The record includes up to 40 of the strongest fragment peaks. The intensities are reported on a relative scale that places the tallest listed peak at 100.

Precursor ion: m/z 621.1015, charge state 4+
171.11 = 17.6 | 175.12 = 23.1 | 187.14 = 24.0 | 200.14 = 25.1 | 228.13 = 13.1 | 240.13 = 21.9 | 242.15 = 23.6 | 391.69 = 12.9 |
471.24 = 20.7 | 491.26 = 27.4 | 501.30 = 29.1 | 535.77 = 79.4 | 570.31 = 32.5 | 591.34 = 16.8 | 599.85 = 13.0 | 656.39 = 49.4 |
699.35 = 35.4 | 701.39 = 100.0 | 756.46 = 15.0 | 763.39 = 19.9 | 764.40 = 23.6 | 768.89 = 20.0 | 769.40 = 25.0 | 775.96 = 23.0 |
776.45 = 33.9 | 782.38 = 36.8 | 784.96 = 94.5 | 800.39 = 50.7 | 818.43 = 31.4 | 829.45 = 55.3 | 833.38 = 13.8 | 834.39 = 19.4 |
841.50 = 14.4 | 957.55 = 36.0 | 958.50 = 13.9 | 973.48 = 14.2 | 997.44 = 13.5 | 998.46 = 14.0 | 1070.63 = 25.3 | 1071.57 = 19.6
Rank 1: KNPMVETLGTVLQLKQPLNTTR (confidence 99%)
PTMs: none | Elemental formula: C108H189N31O33S | Monoisotopic mass: 2480.3785 Da | Matched intensity: 68% | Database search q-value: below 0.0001 | Protein: Tyrosine-protein phosphatase non-receptor type 11 (PTPN11, Q06124) | Organism: Homo sapiens
Annotation: y6 701.39, y14^2 784.96, y7 829.45, b7 800.39, y11^2 656.39, b7-18 782.38, y8 957.55, b6 699.35, y14-17^2 776.45, b5 570.31, y4 491.26, y9 1070.63, int(LN-28) 200.14, int(LQ) 242.15, y1 175.12, y14-18^2 775.96, b4 471.24, int(LG) 171.11, y10-17^2 591.34, y13^2 756.46, y15^2 841.50, int(LN) 228.13, y10^2 599.85, b7-18^2 391.69

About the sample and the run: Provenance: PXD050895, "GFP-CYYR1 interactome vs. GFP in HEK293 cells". The sample under study is from Homo sapiens. The sample: strain: HEK293; material: cell lysate; extract: GFP-Trap affinity pull-down. Protein cleavage by trypsin. Measured on Q Exactive HF-X (HCD).